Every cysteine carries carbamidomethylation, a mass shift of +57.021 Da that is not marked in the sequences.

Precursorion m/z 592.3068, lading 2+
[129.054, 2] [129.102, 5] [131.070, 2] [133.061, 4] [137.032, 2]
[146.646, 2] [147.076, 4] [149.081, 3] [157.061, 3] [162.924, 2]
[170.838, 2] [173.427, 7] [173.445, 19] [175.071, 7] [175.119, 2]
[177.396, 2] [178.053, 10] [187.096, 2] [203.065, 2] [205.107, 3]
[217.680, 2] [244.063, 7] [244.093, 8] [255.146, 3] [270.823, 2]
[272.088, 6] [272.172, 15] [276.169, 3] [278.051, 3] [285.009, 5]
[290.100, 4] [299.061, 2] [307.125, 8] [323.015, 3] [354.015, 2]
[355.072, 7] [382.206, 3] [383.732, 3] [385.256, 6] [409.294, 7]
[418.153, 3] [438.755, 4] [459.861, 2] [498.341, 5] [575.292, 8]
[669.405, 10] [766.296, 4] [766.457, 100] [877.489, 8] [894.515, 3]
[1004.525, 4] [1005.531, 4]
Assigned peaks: y1 +R = 175.12, y2 +P = 272.17, y3 +L = 385.26, y4 +L = 498.34, y6 +GN = 669.41, y7 +P = 766.46, y7^2+ = 383.73, y8 +Q = 894.52, b2 +SS = 175.07, b3 +D = 290.10, b4 +Q = 418.15, y2-NH3 = 255.15, y8-NH3 = 877.49, b2-H2O = 157.06, b3-H2O = 272.09, a2 = 147.08, int(SD) = 203.07, int(DQ) = 244.09, int(PGNL) = 382.21
Best match: SSDQPGNLLPR
Conf.: near certain
Molecular formula: C49H82N16O18
Bonds covered: 8 of 10
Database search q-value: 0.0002
Source protein: Serine/threonine-protein kinase Nek4 (Nek4, Q9Z1J2)
Precursor neutral mass: 1182.599 Da

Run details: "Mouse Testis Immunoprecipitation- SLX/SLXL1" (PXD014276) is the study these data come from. This sample is of Mus musculus origin. Immunoprecipitation of SLX/SLXL1 from mouse testis lysate followed by mass spectrometry. Testes from wild type, Slx knockout, Slxl1 knockout and double knockout males were compared to identify interacting proteins. Sample details: material: testis lysate; treatment: SLX/SLXL1 antibody immunoprecipitation. Digest: trypsin. Fragmentation technique: HCD.